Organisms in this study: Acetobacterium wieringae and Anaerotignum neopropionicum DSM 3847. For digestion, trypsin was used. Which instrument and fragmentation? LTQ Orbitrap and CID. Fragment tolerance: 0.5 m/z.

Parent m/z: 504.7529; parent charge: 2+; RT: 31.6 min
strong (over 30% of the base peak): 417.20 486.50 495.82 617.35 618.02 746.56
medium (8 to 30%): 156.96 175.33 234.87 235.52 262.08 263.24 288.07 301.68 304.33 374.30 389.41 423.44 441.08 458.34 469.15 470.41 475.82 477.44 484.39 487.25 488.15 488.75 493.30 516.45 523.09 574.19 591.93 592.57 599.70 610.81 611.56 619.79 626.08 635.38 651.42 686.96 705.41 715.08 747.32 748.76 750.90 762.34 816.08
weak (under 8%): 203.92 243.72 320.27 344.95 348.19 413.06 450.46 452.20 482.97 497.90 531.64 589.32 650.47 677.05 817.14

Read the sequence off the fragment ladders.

Precursor (2+) at m/z 504.7529: neutral mass 1007.491 Da.

Starting from water plus a proton (19.018), the y series reads from the C-terminus:
y1 175.33: +156.31 = R
y2 304.33: +129.00 = E
y3 417.20: +112.87 = L/I
y4 516.45: +99.25 = V
y5 617.35: +100.90 = T
y6 746.56: +129.21 = E
The gap from the last y ion to the whole peptide (MH+) is 261.94, which corresponds to a gap consistent with D + F, or D + M(+15.99), or M + M, or V + Y

b series | from N-terminus | start H+ (1.007):
b2 263.24: +262.23 = a gap consistent with D + F, or D + M(+15.99), or M + M, or V + Y
b4 493.30: +230.06 = a gap consistent with D + D, or E + T, or M + V
b6 705.41: +212.11 = a gap consistent with D + P, or L/I + V
From the final b ion to the full peptide (MH+, water subtracted): 285.08 = a gap consistent with E + R, or V + W

These singly charged ions give only part of the sequence: [gap 262.23]ETVLER. Any L could be I.

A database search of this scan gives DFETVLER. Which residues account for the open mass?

262.23 = DF (calculated 262.095)
Its calculated mass is 1007.492 Da, and the precursor gives 1007.491.

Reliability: 99%
Interpreted peaks: 175.33: y1; 263.24: b2; 304.33: y2; 374.30: b3-H2O; 417.20: y3; 493.30: b4; 495.82: parent-H2O²⁺; 516.45: y4; 617.35: y5; 705.41: b6; 746.56: y6